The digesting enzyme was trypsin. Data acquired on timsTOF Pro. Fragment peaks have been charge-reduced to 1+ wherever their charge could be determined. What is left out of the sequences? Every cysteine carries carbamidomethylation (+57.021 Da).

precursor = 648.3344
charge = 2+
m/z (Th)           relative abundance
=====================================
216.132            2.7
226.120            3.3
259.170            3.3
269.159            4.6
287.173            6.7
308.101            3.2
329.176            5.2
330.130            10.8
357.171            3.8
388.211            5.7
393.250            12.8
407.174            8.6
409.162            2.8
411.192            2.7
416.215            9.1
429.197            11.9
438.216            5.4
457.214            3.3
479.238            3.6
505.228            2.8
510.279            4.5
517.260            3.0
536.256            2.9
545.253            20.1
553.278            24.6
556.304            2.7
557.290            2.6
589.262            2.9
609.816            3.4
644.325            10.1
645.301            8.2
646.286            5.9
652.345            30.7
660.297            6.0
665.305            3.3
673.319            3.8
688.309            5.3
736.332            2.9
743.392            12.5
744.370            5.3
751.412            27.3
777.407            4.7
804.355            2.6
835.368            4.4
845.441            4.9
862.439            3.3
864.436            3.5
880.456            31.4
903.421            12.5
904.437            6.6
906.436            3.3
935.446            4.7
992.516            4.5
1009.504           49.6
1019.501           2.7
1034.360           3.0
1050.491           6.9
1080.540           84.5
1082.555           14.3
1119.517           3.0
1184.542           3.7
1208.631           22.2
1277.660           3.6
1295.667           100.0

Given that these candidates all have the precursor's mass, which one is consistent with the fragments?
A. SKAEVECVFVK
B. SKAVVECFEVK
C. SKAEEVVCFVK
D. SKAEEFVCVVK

C.

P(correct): 0.99
Fragment assignments:
216.132: b2
269.159: b3-H2O
287.173: b3
330.130: internal AEE
393.250: y3
407.174: internal VCF
416.215: b4
429.197: internal AEEV
517.260: a5
536.256: y4-NH3
545.253: b5
553.278: y4
644.325: b6
652.345: y5
743.392: b7
751.412: y6
862.439: y7-H2O
880.456: y7
903.421: b8
1009.504: y8
1050.491: b9
1080.540: y9
1208.631: y10
1295.667: p